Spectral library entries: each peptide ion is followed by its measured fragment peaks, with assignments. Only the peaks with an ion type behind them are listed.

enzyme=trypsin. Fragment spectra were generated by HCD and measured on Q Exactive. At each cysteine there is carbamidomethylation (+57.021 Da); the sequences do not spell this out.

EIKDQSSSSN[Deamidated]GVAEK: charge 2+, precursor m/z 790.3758
129.10 <1.00> "y1-H2O"
130.09 <0.09> "y1-NH3"
147.11 <0.19> "y1"
215.14 <0.22> "a2"
243.13 <0.04> "b2"
244.13 <0.04> "internal KD"
258.15 <0.10> "y2-H2O"
276.16 <0.11> "y2"
347.19 <0.25> "y3"
353.22 <0.04> "b3-H2O"
446.26 <0.05> "y4"
468.24 <0.17> "b4-H2O"
486.26 <0.07> "b4"
503.28 <0.31> "y5"
596.30 <0.05> "b5-H2O"
614.31 <0.05> "b5"
618.31 <0.05> "y6"
660.30 <0.05> "y13-H2O 2+"
660.79 <0.06> "y13-NH3 2+"
669.32 <0.51> "y13 2+"
705.34 <0.09> "y7"
725.85 <0.04> "y14 2+"
781.37 <0.42> "prec-H2O 2+"
792.38 <0.11> "y8"
879.40 <0.18> "y9"
948.42 <0.05> "y10-H2O"
966.44 <0.34> "y10"
1059.46 <0.05> "b10-H2O"
1076.49 <0.05> "y11-H2O"
1077.47 <0.18> "b10"
1094.50 <0.18> "y11"
1209.52 <0.44> "y12"
1337.61 <0.10> "y13"
P(correct): 0.99

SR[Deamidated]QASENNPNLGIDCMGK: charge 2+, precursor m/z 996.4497
101.07 <0.14> "Imm-Q"
204.13 <0.18> "y2"
228.10 <0.13> "b2-NH3"
245.12 <0.15> "b2"
335.18 <0.10> "y3"
356.16 <0.31> "b3-NH3"
373.18 <0.12> "b3"
427.19 <0.22> "b4-NH3"
444.22 <0.17> "b4"
495.21 <0.26> "y4"
610.23 <0.35> "y5"
780.34 <0.60> "y7"
893.41 <0.15> "y8"
1104.52 <1.00> "y10"
1218.58 <0.16> "y11"
1332.60 <0.19> "y12"
1548.66 <0.16> "y14"
1619.69 <0.10> "y15"
P(correct): 0.90

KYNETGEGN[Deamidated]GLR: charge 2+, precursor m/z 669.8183
136.08 <0.17> "Imm-Y"
175.12 <0.23> "y1"
345.22 <0.94> "y3"
517.27 <0.19> "y5"
660.82 <0.19> "prec-H2O 2+"
661.30 <0.21> "prec-NH3 2+"
703.34 <0.26> "y7"
804.38 <0.50> "y8"
933.43 <0.30> "y9"
1047.47 <1.00> "y10"
1210.52 <0.71> "y11"
P(correct): 0.99